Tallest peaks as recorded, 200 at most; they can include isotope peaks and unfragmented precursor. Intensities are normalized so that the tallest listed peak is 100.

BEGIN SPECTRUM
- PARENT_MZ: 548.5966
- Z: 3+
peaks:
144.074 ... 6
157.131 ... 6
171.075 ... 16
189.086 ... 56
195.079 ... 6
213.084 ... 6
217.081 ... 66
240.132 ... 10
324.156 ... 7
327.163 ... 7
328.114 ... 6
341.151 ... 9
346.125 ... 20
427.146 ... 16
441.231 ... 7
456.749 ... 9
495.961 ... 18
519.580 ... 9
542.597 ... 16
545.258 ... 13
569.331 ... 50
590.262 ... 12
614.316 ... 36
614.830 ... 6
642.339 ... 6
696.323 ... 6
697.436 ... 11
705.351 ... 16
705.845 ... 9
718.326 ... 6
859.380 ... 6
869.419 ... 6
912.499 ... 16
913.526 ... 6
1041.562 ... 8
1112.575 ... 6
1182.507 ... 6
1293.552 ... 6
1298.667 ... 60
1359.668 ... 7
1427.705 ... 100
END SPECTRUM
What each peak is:
569.331: y(5)
697.436: y(6)
912.499: y(8)
1041.562: y(9)
614.316: y(11)²⁺
1298.667: y(12)
1427.705: y(13)
217.081: b(2)
346.125: b(3)
705.351: y(13)-H2O²⁺
328.114: b(3)-H2O
189.086: a(2)
542.597: precursor-H2O³⁺
324.156: internal-PPE
Interpretation: SEEADAESQKPPEVK
Probability correct: 99%
Lower-ranked matches: none close
Mods: none
Calculated mass: 1642.7686 Da
Precursor mass error: -0.4 ppm
Explained intensity: 67%
Bond coverage: 7 of 14
Neutral mass: 1642.768 Da
Order not shown by the fragments: S1-E2, D5-A6, S8-Q9, P11-K15

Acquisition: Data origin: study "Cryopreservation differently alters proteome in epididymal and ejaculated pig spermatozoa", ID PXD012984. The material is from Sus scrofa domesticus. The sample: material: spermatozoa. The digestion used trypsin. Spectra were acquired on TripleTOF 5600.